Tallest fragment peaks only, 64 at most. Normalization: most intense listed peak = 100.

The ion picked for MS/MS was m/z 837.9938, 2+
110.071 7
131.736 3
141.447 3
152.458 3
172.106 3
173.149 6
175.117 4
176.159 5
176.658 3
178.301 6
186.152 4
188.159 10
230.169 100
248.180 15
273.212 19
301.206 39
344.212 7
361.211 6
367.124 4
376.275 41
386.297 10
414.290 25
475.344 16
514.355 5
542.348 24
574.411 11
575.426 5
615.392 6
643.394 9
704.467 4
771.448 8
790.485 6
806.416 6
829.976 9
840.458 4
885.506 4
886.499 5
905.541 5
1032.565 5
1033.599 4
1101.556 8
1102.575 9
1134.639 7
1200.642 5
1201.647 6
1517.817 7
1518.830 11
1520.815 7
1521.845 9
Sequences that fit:
* [TMT6plex]-ALQTQNSEVVK[TMT6plex] (confidence 0.99)
Elemental formula: C67[13C]8H129N17[15N]2O23
Calculated mass: 1673.9718 Da
Mass error: +0.8 ppm
Matched intensity: 63%
Backbone bonds with an ion: 9 of 10
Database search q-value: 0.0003
Protein: Metal-response element-binding transcription factor 2 (Mtf2, Q02395)
Organism: Mus musculus
Peaks accounted for:
376.28 → y1
475.34 → y2
574.41 → y3
790.49 → y5
301.21 → b1
414.29 → b2
542.35 → b3
643.39 → b4
771.45 → b5
885.51 → b6
1200.64 → b9
273.21 → a1
386.30 → a2
514.36 → a3
230.17 → tag ion
1201.65 → b9+i

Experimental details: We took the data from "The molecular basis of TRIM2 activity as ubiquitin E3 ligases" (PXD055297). Organisms in this study: Homo sapiens and Mus musculus. The sample: method: TMT isobaric labelling, high pH reversed-phase fractionation, nanoLC-MS/MS DDA; fraction: fraction 11. Enzymatic digestion was performed using trypsin. Fragmentation technique: HCD.